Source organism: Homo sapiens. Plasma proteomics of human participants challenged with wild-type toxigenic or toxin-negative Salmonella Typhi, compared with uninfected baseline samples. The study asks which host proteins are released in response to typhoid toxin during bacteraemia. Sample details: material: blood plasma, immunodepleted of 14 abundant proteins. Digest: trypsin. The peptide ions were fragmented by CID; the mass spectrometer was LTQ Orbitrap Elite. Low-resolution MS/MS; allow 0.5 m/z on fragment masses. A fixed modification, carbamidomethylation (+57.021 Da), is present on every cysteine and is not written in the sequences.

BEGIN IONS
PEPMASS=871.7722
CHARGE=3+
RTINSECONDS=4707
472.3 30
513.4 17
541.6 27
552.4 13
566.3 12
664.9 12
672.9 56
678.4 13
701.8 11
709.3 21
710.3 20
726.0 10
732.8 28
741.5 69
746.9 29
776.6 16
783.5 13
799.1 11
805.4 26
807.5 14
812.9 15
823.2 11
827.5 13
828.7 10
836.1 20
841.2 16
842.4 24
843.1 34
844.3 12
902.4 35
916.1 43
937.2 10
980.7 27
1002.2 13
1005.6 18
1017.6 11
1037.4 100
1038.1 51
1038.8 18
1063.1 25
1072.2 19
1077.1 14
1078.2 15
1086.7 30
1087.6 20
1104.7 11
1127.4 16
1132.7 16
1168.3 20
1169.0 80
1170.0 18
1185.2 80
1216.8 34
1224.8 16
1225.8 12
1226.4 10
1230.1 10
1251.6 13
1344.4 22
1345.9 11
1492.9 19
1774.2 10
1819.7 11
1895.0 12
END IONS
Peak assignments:
472.3  y4
672.9  y12++
741.5  y13++
799.1  y14++
842.4  y15++
916.1  y16++
980.7  y17++
1037.4  y18++
1086.7  y19++
1168.3  y20++
1224.8  y21++
783.5  b6
1017.6  b8
1132.7  b9
902.4  b15++
823.2  b21+++
1251.6  b10-H2O
513.4  a4 or b13+++
Leading candidate: [Formyl]-HLYVLEFSDHPGIHEPLEPEVK
Probability: 0.80
Close rivals: anything else (prob. 0.20)
Observed mass: 2612.295 Da